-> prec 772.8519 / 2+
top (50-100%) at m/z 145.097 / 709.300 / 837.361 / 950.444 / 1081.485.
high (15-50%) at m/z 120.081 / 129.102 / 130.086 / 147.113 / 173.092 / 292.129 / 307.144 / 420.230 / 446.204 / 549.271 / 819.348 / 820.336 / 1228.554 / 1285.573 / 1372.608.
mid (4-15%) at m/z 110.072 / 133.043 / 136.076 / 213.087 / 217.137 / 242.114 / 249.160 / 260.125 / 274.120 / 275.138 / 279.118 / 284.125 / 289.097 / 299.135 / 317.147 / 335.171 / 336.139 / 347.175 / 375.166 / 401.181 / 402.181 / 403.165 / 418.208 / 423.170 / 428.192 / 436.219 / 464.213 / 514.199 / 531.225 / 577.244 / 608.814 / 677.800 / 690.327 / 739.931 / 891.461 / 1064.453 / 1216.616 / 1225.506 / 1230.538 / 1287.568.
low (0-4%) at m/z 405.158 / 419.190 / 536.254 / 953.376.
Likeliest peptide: TASGFMLQC(+57.02)ELC(+57.02)K, 0.99
Modifications: carbamidomethylation on C9 and carbamidomethylation on C12 | Bonds covered: 11 of 12 | From protein: Lysine-specific demethylase 5A (KDM5A, P29375) | Location: 1169-1181 | Neutral mass: 1543.689 Da
Annotated peaks: y1 = 147.11; y2 = 307.14; y3 = 420.23; y4 = 549.27; y5 = 709.30; y6 = 837.36; y7 = 950.44; y8 = 1081.49; y9 = 1228.55; y10 = 1285.57; y11 = 1372.61; b2 = 173.09; b3 = 260.13; b4 = 317.15; b5 = 464.21; y1-H2O = 129.10; y1-NH3 = 130.09; y6-H2O = 819.35; y6-NH3 = 820.34; y8-NH3 = 1064.45; y11-H2O++ = 677.80; b3-H2O = 242.11; b4-H2O = 299.14; b5-H2O = 446.20; b6-H2O = 577.24; b7-H2O = 690.33; a2 = 145.10; a5 = 436.22; internal LC(+57.02) = 274.12; internal FM = 279.12; internal QC(+57.02) = 289.10; internal SGF = 292.13; internal GFM = 336.14; internal LQC(+57.02) = 402.18; internal C(+57.02)EL = 403.17; internal SGFM = 423.17; internal LQC(+57.02)E = 531.23; imm F = 120.08; imm C(cam) = 133.04

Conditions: The sample was taken from Homo sapiens. Conditions of this sample: strain: U2OS; treatment: untreated; time: 0 h; extract: His10-SUMO-2 conjugate purification (denaturing). The protein sample was treated with trypsin for digestion. The method of fragmentation was HCD.